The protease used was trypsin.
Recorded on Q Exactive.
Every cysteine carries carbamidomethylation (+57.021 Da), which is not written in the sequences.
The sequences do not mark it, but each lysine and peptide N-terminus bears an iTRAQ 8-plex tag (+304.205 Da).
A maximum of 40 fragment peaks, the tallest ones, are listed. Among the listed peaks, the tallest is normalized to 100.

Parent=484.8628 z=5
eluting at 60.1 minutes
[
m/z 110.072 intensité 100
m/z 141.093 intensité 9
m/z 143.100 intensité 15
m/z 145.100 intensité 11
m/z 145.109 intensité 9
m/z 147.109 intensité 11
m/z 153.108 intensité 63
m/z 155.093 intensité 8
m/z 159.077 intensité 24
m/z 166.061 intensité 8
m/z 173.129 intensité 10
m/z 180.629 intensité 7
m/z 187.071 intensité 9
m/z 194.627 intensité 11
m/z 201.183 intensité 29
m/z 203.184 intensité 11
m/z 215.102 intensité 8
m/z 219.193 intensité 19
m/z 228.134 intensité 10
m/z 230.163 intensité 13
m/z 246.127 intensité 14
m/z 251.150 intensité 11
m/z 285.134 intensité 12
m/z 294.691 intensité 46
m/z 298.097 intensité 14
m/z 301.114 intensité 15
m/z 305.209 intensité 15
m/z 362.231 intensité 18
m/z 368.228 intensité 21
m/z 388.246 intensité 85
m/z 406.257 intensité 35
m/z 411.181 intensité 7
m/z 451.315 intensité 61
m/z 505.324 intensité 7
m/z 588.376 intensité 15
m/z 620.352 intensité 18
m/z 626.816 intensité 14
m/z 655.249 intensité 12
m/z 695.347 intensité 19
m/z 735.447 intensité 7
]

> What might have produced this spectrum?
TVDAGGLIHCIEDFHK - 0.99

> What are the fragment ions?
{"y1+": 451.315, "y2+": 588.376, "y2++": 294.691, "y3+": 735.447, "y3++": 368.228, "y7++": 626.816, "y8++": 695.347, "b1+": 406.257, "b2+": 505.324, "b3+": 620.352, "int(DA-CO)": 159.077, "int(DA)": 187.071, "int(VD)": 215.102, "int(GGL)": 228.134, "int(IH)": 251.150, "int(FH)": 285.134, "int(HC)": 298.097, "int(DAGG)": 301.114, "int(IHC)": 411.181, "immonium H": 110.072, "whole tag": 305.209}

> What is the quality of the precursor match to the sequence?
The expected m/z is 484.8629, making the error -0.1 ppm.

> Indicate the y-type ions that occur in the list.
y1, y2, y3, y7 and y8.

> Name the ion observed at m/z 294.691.
The ion y2++ accounts for m/z 294.691: the last 2 residues (HK), charge 2+.

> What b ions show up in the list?
b1, b2 and b3.